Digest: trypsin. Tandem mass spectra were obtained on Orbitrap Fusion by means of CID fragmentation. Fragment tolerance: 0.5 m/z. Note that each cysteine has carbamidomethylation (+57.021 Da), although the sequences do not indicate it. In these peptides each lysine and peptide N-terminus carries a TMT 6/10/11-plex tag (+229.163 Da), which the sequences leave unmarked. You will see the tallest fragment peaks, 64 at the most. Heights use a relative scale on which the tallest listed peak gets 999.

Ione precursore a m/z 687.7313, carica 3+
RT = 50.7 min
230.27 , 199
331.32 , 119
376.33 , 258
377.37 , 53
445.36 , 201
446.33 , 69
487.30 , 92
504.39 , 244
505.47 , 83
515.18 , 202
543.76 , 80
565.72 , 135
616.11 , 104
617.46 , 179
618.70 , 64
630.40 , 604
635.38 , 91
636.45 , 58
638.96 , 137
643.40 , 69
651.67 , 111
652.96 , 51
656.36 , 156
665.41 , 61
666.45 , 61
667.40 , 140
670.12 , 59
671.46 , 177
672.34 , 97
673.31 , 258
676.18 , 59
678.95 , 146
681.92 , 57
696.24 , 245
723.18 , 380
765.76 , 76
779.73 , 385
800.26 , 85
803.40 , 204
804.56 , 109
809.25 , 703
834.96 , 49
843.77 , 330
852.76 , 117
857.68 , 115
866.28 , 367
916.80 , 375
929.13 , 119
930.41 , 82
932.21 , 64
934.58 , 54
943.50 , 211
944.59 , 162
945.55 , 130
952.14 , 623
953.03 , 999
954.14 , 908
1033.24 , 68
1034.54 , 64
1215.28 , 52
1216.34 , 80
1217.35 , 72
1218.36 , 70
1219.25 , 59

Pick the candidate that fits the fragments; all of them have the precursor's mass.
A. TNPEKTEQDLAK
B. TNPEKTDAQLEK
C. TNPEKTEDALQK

Answer C: TNPEKTEDALQK. b and y ions with a match: 13 for A, 14 for B and 17 for C.

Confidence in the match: 99%
Assignments:
331.32,b1
376.33,y1
377.37,y1 isotope
445.36,b2
446.33,b2 isotope
487.30,y2-17
504.39,y2
505.47,y2 isotope
515.18,b5^2+
565.72,b6^2+
617.46,y3
643.40,a4
671.46,b4 or y4-17
681.92,p-18^3+
696.24,y8^2+
723.18,b9^2+
779.73,b10^2+
803.40,y5
804.56,y5 isotope
809.25,y10^2+
843.77,b11^2+
866.28,y11^2+